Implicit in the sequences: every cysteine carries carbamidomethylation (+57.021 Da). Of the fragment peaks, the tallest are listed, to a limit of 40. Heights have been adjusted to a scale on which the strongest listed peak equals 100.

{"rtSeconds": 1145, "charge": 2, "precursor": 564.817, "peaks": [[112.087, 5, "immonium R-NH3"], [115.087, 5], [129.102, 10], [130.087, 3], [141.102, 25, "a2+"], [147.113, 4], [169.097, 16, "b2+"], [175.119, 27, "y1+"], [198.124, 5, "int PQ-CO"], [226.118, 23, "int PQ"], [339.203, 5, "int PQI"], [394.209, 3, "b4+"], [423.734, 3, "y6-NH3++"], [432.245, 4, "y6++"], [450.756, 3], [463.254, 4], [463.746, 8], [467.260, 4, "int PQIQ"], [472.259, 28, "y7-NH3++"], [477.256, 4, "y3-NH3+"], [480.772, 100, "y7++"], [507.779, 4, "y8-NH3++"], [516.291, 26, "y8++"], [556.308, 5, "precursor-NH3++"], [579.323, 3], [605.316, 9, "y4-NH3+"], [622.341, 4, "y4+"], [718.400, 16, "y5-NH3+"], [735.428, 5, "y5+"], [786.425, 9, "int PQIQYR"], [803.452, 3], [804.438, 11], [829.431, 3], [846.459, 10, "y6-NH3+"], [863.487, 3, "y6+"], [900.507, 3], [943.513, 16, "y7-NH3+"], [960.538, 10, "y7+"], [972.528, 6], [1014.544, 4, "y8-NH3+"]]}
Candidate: PAPQIQYRR, probability 99%
Elemental formula: C50H81N17O13; Bonds covered: 6 of 8; Measured neutral mass: 1127.619 Da; Residues whose order the peaks leave open: Q6-R8

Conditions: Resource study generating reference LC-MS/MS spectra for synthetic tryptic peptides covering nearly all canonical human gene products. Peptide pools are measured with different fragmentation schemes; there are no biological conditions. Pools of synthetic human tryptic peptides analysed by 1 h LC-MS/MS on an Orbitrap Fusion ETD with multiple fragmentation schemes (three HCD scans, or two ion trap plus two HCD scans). Conditions of this sample: run type: standard. For these spectra the fragmentation method was HCD. The peptides are synthetic standards.